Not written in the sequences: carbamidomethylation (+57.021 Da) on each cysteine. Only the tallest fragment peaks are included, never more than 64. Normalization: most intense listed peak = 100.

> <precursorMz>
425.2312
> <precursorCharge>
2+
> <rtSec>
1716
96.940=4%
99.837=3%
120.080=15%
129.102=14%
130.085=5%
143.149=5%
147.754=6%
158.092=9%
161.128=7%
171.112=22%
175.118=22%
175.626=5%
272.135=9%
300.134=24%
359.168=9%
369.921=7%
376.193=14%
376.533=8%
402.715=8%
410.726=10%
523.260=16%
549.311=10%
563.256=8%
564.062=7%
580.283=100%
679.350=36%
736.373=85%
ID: LGVGFSNR
How sure: secure
Formula: C37H60N12O11; Mass error: -3.1 ppm; Bond coverage: 6 of 7; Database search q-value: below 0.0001; Observed mass: 848.448 Da
Fragment annotation:
m/z 175.118: y1
m/z 376.193: y3
m/z 523.260: y4
m/z 580.283: y5
m/z 679.350: y6
m/z 736.373: y7
m/z 171.112: b2
m/z 158.092: y1-NH3
m/z 272.135: y2-NH3
m/z 359.168: y3-NH3
m/z 563.256: y5-NH3
m/z 120.080: imm F

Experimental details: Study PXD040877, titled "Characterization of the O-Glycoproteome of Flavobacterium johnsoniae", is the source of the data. Organism of origin: Flavobacterium johnsoniae UW101. Recorded for this sample: strain: UW101; extract: SDS-PAGE gel bands, trypsin digest. The protein sample was treated with trypsin for digestion. Data acquired on Orbitrap Fusion Lumos.